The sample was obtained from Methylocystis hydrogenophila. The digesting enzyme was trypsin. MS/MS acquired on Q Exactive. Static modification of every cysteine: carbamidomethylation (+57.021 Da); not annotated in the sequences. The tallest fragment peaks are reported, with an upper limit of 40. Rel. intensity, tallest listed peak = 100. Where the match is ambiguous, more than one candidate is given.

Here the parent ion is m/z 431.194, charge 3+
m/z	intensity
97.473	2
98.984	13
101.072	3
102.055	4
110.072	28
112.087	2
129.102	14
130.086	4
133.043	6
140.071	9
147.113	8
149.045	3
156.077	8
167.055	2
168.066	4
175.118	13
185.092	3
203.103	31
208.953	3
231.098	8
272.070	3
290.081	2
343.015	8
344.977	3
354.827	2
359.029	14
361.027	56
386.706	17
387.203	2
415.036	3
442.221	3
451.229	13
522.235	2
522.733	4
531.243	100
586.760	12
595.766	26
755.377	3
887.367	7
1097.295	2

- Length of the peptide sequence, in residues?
  A total of 10 residues.

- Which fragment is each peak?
  101.072 imm Q
102.055 imm E
112.087 imm R-NH3
133.043 imm C(cam)
175.118 y1
203.103 a2
231.098 b2
272.070 int(EC-H2O)
290.081 int(EC)
386.706 y6²⁺
387.203 y3
442.221 y7-H2O²⁺
451.229 y7²⁺
522.235 y8-H2O²⁺
522.733 y8-NH3²⁺
531.243 y8²⁺
586.760 y9-H2O²⁺
595.766 y9²⁺
755.377 y6-NH3
887.367 b7-H2O

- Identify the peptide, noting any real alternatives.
  TECETQRPDR
Assignment confidence: 99%